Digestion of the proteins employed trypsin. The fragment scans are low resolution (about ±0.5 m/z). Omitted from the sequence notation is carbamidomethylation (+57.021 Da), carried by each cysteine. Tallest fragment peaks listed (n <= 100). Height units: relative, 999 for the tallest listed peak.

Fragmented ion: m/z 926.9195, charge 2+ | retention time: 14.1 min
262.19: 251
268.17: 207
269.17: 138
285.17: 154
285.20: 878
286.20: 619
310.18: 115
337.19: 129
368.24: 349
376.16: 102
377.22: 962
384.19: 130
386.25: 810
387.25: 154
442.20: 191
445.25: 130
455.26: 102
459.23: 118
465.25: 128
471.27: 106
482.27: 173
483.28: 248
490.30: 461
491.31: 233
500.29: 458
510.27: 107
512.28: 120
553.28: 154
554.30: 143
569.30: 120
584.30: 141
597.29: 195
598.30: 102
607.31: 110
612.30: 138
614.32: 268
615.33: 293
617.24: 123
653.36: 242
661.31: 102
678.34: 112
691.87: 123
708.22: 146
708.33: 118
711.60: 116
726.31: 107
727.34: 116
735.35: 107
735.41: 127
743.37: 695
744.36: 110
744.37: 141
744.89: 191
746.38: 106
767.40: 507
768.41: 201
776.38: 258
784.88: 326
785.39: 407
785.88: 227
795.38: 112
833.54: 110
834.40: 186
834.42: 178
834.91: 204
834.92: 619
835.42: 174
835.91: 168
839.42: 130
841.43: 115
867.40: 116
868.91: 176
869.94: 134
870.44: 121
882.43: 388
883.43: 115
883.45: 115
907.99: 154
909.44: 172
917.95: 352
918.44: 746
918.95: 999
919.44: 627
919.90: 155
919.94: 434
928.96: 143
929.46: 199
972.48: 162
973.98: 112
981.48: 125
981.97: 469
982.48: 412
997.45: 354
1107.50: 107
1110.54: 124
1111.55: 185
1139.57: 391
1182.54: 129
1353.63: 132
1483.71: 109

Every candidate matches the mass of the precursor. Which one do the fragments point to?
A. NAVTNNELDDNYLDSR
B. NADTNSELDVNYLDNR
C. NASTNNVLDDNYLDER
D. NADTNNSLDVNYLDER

Answer: A
Matched ions (b and y): 17 for A, 4 for B, 3 for C and 7 for D.

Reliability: near certain, 99%
Labelled peaks: y(2)+ 262.19 | b(3)-NH3+ 268.17 | b(3)+ 285.20 | b(4)-H2O+ 368.24 | y(3)+ 377.22 | b(4)+ 386.25 | b(4)+ M+1 387.25 | b(5)-H2O+ 482.27 | b(5)-NH3+ 483.28 | y(4)+ 490.30 | b(5)+ 500.29 | b(6)-NH3+ 597.29 | b(6)-NH3+ M+1 598.30 | b(6)+ 614.32 | y(5)+ 653.36 | b(7)-NH3+ 726.31 | b(7)+ 743.37 | b(7)+ M+1 744.36 | y(6)+ 767.40 | y(6)+ M+1 768.41 | y(13)++ 784.88 | y(14)++ 834.40 | b(8)-NH3+ 839.42 | y(7)+ 882.43 | y(7)+ M+1 883.43 | parent-H2O++ 917.95 | y(8)+ 997.45 | y(9)+ 1110.54 | b(11)-H2O+ 1182.54 | y(11)+ 1353.63